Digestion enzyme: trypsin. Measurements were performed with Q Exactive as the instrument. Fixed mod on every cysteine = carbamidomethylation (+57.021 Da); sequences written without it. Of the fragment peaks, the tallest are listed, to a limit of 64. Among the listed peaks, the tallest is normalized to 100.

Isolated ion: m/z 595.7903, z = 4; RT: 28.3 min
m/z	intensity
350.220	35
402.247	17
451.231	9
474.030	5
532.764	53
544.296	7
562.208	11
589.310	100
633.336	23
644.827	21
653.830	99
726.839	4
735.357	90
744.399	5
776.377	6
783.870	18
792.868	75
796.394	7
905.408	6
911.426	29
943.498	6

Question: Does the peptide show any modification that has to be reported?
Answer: The answer is no.

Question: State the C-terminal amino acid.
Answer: Arginine, R.

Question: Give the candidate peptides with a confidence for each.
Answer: IHVPEGYDYELYNRNDINR
Match probability: 99%

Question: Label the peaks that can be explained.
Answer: b3 350.220 | y3 402.247 | y7^2 451.231 | y8^2 532.764 | y9^2 589.310 | b6 633.336 | y10-H2O^2 644.827 | y10^2 653.830 | y11-NH3^2 726.839 | y11^2 735.357 | y12-H2O^2 783.870 | y12^2 792.868 | b7 796.394 | b8 911.426

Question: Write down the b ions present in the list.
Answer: b3, b6, b7 and b8.

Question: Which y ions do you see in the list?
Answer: y3, y7, y8, y9, y10, y11 and y12.

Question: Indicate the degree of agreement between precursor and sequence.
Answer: Calc. m/z 595.7884, error +3.2 ppm.

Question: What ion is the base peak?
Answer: m/z 589.310 is identified as y9^2, representing the last 9 residues (LYNRNDINR), charge 2+.